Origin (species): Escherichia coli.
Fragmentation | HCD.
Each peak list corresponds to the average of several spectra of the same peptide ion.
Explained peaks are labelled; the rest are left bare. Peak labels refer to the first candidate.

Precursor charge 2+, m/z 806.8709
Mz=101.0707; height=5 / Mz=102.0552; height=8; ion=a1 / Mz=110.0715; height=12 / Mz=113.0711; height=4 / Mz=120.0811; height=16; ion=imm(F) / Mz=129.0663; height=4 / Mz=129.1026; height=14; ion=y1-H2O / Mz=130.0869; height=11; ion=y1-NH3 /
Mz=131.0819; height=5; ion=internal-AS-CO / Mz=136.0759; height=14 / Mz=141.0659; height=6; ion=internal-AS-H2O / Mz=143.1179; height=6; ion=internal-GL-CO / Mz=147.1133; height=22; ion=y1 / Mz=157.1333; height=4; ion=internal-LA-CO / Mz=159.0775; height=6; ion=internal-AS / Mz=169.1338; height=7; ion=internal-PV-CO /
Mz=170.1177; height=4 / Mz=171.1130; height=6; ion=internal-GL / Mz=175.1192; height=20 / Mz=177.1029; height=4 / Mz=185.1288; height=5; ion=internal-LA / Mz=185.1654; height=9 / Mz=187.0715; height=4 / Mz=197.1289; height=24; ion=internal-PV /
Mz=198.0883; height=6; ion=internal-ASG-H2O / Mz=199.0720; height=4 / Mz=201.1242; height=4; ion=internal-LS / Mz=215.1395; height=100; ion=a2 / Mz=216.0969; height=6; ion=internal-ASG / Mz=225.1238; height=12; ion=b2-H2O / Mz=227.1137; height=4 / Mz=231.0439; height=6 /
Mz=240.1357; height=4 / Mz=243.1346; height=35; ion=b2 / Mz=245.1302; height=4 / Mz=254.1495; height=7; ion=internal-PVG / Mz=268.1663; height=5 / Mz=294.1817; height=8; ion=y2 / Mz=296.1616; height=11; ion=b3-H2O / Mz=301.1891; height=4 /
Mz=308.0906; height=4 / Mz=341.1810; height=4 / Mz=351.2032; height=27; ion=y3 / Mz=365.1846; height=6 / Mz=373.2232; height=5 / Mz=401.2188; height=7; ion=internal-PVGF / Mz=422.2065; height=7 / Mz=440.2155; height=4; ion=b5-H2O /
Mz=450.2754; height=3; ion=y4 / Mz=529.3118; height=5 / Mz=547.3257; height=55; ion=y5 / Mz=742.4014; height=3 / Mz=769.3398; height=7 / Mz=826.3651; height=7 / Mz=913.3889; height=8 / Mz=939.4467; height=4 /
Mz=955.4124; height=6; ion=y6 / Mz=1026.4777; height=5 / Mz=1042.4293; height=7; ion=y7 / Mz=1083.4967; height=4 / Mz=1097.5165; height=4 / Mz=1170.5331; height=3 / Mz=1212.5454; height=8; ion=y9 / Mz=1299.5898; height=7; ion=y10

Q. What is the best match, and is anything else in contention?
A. ELASGLSC(gsh)PVGFK
Est. probability: 0.99

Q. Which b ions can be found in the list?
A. b2.

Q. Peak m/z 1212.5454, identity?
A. The ion observed at m/z 1212.5454 is y9. It represents the last 9 residues (GLSCPVGFK), charge 1+.